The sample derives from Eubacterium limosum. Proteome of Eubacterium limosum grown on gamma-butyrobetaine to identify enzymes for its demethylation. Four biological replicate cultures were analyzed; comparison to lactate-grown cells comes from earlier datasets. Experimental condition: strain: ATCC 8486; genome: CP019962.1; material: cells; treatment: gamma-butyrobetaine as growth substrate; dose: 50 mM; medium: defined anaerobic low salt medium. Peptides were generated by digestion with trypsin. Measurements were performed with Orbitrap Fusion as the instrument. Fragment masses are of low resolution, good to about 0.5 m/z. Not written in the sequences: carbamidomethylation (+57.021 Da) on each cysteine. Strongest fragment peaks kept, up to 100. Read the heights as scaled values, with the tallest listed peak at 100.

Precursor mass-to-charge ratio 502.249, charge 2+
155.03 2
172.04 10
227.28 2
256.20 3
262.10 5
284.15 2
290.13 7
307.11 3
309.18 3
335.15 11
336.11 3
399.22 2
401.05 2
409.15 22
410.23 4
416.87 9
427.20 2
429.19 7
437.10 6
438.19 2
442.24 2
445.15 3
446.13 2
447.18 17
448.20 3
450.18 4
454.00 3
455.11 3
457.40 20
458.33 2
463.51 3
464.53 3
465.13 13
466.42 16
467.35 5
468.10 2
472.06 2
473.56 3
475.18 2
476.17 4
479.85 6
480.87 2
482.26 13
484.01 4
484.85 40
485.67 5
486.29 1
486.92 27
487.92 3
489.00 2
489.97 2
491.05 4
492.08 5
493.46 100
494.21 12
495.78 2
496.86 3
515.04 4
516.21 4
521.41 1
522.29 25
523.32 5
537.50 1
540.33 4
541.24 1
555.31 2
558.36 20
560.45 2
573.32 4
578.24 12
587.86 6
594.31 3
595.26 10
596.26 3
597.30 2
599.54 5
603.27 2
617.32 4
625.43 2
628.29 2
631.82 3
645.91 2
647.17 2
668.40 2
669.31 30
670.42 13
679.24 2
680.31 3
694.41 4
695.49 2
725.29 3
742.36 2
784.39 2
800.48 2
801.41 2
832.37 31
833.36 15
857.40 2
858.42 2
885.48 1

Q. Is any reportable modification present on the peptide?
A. Negative.

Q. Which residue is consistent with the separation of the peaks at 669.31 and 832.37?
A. The gap comes to 163.06. The residue that fits is tyrosine (Y), residue mass 163.06.

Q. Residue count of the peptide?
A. 8 residues long.

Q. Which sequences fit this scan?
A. GNYFIFDK
Est. probability: 99%

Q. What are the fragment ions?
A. 262.10 -> y2, 409.15 -> y3, 522.29 -> y4, 669.31 -> y5, 832.37 -> y6, 416.87 -> y6^2, 172.04 -> b2, 335.15 -> b3, 482.26 -> b4, 595.26 -> b5, 465.13 -> b4-17, 578.24 -> b5-17, 725.29 -> b6-17, 307.11 -> a3, 493.46 -> prec-18^2, 410.23 -> y3 isotope, 523.32 -> y4 isotope, 596.26 -> b5 isotope, 670.42 -> y5 isotope, 833.36 -> y6 isotope